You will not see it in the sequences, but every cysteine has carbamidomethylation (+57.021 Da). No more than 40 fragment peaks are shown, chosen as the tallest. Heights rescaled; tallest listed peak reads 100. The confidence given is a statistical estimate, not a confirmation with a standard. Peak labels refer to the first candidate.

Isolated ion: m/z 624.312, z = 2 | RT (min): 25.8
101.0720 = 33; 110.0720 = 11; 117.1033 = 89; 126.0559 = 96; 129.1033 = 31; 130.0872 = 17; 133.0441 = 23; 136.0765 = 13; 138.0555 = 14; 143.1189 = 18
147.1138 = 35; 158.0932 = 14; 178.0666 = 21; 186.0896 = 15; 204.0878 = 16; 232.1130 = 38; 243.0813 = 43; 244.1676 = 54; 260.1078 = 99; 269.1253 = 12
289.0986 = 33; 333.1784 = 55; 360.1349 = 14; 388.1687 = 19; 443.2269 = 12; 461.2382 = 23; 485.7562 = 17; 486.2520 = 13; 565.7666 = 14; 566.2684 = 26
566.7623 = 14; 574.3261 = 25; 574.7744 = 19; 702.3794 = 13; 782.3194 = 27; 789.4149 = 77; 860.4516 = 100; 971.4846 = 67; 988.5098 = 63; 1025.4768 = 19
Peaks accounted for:
101.0720  imm Q
129.1033  y1-H2O
130.0872  y1-NH3
133.0441  imm C(cam)
147.1138  y1
158.0932  int(QG-CO)
186.0896  int(QG)
232.1130  a2
260.1078  b2
289.0986  int(CQ)
333.1784  y3
360.1349  int(CQA)
388.1687  b3
443.2269  y4-H2O
461.2382  y4
485.7562  y9-H2O²⁺
565.7666  y10-H2O²⁺
574.3261  y5
574.7744  y10²⁺
702.3794  y6
789.4149  y7
860.4516  y8
971.4846  y9-NH3
988.5098  y9
Possible peptides:
  VCQASQLQGQ(deam)K (confidence 0.98)
Modified residues: deamidation on Q10; Theoretical neutral mass: 1246.5976 Da; Organism: Homo sapiens; Observed mass: 1246.609 Da

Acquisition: This sample is of Homo sapiens origin. Recorded for this sample: method: Q Exactive, LC-MS/MS. Digestion protease: trypsin. Spectra were acquired by HCD fragmentation.